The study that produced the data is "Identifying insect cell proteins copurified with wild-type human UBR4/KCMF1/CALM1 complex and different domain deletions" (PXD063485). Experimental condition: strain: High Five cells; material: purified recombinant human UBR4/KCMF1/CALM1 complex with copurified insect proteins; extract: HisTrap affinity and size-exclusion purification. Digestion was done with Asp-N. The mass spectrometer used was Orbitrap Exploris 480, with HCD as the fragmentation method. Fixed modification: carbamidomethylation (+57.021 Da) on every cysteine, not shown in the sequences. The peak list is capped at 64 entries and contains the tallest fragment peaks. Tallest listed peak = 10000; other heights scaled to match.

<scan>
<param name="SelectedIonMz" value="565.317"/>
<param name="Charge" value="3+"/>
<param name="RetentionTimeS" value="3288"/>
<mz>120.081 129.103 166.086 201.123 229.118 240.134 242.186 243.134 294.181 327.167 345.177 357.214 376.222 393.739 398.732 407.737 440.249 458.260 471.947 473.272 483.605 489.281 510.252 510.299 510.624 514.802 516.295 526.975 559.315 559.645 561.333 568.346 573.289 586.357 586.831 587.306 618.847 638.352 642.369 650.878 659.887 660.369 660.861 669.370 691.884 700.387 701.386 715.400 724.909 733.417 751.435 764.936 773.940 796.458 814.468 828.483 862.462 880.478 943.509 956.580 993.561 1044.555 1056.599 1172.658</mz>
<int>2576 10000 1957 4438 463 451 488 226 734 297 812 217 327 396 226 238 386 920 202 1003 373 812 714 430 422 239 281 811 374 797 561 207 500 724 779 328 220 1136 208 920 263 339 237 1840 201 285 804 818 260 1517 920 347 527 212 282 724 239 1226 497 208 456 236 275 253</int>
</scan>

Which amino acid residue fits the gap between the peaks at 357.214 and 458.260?
Peak-to-peak difference 101.046; matches threonine (T), residue mass 101.048.

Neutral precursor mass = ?
Result 1692.929 Da; calc: (m/z − 1.00728) × 3.

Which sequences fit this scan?
DLKTDKIEIKSEKF
Probability correct: 99%

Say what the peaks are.
imm(F): 120.081
y1: 166.086
a2: 201.123
b2: 229.118
internal-LK: 242.186
internal-IE: 243.134
y2: 294.181
internal-KTD-H2O: 327.167
internal-KTD: 345.177
b3: 357.214
y6++: 376.222
b7-H2O++: 398.732
b7++: 407.737
b4-H2O: 440.249
b4: 458.260
internal-KTDK: 473.272
y12+++: 489.281
y4: 510.252
y13+++: 526.975
parent-H2O+++: 559.315
parent-NH3+++: 559.645
y9++: 561.333
b5: 573.289
y10++: 618.847
y5: 638.352
y11-H2O++: 660.369
y11-NH3++: 660.861
y11++: 669.370
b12-H2O++: 691.884
b6: 701.386
y12-NH3++: 724.909
y12++: 733.417
y6: 751.435
b13++: 764.936
b7-H2O: 796.458
b7: 814.468
y7-H2O: 862.462
y7: 880.478
b8: 943.509
y8: 993.561
b9: 1056.599